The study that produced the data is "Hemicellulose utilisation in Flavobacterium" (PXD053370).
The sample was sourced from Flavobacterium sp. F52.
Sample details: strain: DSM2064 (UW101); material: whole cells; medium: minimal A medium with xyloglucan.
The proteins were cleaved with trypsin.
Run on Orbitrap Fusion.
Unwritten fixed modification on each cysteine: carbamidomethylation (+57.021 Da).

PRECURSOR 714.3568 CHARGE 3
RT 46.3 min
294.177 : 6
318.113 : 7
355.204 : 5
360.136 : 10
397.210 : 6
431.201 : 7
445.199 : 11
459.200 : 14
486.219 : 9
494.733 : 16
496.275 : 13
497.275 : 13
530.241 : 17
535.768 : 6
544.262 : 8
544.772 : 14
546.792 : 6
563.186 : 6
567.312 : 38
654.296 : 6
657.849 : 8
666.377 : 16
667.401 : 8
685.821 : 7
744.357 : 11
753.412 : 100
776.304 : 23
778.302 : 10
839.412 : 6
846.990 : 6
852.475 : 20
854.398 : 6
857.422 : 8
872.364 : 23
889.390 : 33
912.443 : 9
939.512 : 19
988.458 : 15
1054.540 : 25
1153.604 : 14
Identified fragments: 294.177 (y2+); 496.275 (y4+); 567.312 (y5+); 666.377 (y6+); 753.412 (y7+); 852.475 (y8+); 939.512 (y9+); 1054.540 (y10+); 1153.604 (y11+); 360.136 (b3+); 459.200 (b4+); 530.241 (b5+); 776.304 (b7+); 889.390 (b8+); 988.458 (b9+); 872.364 (b8-NH3+); 318.113 (internal AMD)
Rank 1: MNNVAMDIVVDSVSVATTFK
Match confidence: 0.99
Modified residues: none; Chemical formula: C92H153N23O31S2; Intensity explained: 67%; Bond coverage: 14 of 19; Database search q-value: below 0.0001; Observed mass: 2140.049 Da